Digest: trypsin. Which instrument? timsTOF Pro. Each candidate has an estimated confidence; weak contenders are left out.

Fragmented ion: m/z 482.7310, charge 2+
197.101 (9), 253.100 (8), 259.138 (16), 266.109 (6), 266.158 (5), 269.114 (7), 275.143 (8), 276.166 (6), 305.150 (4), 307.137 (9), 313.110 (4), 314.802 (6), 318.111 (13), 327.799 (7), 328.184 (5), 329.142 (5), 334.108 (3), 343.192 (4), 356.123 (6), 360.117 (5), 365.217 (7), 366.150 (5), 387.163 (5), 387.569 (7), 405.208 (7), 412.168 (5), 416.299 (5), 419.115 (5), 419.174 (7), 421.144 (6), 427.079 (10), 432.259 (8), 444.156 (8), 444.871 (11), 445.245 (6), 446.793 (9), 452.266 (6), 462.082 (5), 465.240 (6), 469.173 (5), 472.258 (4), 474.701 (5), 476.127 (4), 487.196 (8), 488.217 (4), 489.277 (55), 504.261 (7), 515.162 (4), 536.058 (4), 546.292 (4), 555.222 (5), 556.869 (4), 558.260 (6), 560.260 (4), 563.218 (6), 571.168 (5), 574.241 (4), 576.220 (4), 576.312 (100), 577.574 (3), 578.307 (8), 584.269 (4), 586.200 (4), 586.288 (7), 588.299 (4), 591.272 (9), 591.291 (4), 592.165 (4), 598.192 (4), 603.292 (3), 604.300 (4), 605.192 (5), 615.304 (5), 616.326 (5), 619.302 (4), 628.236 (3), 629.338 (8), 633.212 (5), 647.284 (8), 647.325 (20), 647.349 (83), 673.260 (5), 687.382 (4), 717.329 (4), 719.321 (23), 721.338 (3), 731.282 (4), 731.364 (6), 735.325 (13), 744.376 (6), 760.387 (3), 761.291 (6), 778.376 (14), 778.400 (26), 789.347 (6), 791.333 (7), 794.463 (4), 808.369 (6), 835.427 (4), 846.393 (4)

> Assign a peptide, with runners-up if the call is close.
GEMASGGVTR (prob. 99%)

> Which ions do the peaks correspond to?
- y2-NH3, 259.138
- y2, 276.166
- b3, 318.111
- y4, 432.259
- y5-NH3, 472.258
- y5, 489.277
- y6, 576.312
- y7-H2O, 629.338
- y7, 647.349
- y8-H2O, 760.387
- y8, 778.376

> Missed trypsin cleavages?
No.